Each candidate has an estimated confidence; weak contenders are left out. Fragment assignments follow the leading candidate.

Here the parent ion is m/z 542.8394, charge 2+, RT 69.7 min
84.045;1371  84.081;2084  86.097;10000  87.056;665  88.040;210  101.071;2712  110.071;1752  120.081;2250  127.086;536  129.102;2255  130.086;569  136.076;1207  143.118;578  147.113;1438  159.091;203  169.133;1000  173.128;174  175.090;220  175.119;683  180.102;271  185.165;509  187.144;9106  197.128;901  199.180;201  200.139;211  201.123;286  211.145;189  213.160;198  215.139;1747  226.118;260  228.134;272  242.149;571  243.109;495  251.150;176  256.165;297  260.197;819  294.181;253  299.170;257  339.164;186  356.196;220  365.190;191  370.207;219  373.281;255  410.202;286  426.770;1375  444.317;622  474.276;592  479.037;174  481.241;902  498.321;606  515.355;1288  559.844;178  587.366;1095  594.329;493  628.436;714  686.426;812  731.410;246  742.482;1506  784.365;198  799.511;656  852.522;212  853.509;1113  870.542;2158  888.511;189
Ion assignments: 147.11: y1 | 260.20: y2 | 373.28: y3 | 444.32: y4 | 515.36: y5 | 628.44: y6 | 742.48: y7 | 870.54: y8 | 215.14: b2 | 129.10: y1-H2O | 130.09: y1-NH3 | 853.51: y8-NH3 | 197.13: b2-H2O | 187.14: a2 | 200.14: internal-NI-CO | 228.13: internal-NI | 242.15: internal-LQ | 243.11: internal-QN | 256.17: internal-IAA | 299.17: internal-NIA | 370.21: internal-NIAA | 84.05: immonium Q-NH3 | 84.08: immonium K-NH3 | 86.10: immonium L/I | 87.06: immonium N | 101.07: immonium Q
Top candidate: TLQNIAALLK - 0.99
PTMs: none | Molecular formula: C49H89N13O14 | Backbone bonds with an ion: 8 of 9 | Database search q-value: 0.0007 | Protein match: Conserved oligomeric Golgi complex subunit 7 (Cog7, Q3UM29) | Protein positions: 732-741 | Order not shown by the fragments: T1-L2

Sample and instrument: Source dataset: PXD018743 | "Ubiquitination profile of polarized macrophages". Origin (species): Mus musculus. Protein cleavage by trypsin. Note that the data were acquired on Q Exactive with HCD fragmentation.